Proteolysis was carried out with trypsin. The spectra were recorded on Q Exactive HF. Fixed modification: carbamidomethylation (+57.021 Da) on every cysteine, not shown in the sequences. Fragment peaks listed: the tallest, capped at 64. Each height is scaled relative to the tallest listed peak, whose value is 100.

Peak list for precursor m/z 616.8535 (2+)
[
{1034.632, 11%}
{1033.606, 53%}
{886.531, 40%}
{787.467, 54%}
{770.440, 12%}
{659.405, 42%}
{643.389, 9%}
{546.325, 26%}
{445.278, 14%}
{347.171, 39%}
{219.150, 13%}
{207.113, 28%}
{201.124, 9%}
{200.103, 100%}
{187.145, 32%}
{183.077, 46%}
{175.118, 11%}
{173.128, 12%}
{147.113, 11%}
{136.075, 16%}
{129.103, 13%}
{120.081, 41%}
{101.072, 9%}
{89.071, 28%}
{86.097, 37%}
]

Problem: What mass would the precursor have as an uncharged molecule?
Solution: The calculation (m/z − 1.00728) × 2 returns 1231.692 Da.

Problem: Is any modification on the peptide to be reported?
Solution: No, nothing to report.

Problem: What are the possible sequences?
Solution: AQFVQITGAGLK (near certain)

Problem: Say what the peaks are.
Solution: 86.097 (immonium L/I) | 101.072 (immonium Q) | 120.081 (immonium F) | 129.103 (y1-H2O) | 147.113 (y1) | 183.077 (b2-NH3) | 200.103 (b2) | 347.171 (b3) | 445.278 (y5) | 546.325 (y6) | 659.405 (y7) | 770.440 (y8-NH3) | 787.467 (y8) | 886.531 (y9) | 1033.606 (y10)

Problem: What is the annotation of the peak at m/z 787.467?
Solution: m/z 787.467 is assigned as y8, that is, the last 8 residues (QITGAGLK), charge 1+.

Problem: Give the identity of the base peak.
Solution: m/z 200.103: b2, the first 2 residues (AQ), charge 1+.